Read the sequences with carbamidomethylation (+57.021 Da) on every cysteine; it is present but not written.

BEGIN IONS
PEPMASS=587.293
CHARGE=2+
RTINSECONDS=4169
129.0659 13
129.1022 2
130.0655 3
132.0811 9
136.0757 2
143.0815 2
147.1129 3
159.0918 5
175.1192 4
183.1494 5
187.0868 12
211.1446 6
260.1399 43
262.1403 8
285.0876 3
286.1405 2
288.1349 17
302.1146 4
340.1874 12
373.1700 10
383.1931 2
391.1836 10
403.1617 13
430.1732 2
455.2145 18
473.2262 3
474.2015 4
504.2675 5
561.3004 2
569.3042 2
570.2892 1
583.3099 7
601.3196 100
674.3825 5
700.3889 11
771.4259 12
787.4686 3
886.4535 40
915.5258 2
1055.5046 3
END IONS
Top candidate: TWDAVPLEDK (0.99)
Formula: C53H80N12O18; Share of listed intensity explained: 83%; Cleavages seen: 8 of 9; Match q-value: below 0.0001; Protein: Multifunctional fusion protein (g.33760, A0A1B6GJ23); Residues: 120-129; Measured neutral mass: 1172.571 Da; Order not fixed by the main ion series: T1-W2
Assigned peaks: 129.1022: y1-H2O | 147.1129: y1 | 159.0918: immonium W | 183.1494: int. PL-CO | 211.1446: int. PL | 260.1399: a2 | 262.1403: y2 | 286.1405: int. DAV | 288.1349: b2 | 302.1146: int. WD | 340.1874: int. PLE | 373.1700: y3-H2O | 383.1931: int. DAVP | 391.1836: y3 | 403.1617: b3 | 455.2145: int. PLED | 474.2015: b4 | 504.2675: y4 | 583.3099: y5-H2O | 601.3196: y5 | 700.3889: y6 | 771.4259: y7 | 886.4535: y8 | 1055.5046: y9-NH3
Probable co-eluting peptide: ADAGAILADTVR, charge 2, m/z 586.82; its peaks: 175.1192: y1 | 561.3004: y5 | 674.3825: y6 | 787.4686: y7 | 915.5258: y9

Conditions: Sample conditions: organism: Cuerna striata; material: spermatostyles (pooled from several males); extract: SDS-PAGE gel slice, in-gel tryptic digest; fraction: gel slice 3. The proteins were cleaved with trypsin. Tandem mass spectra were obtained on Orbitrap Fusion Lumos.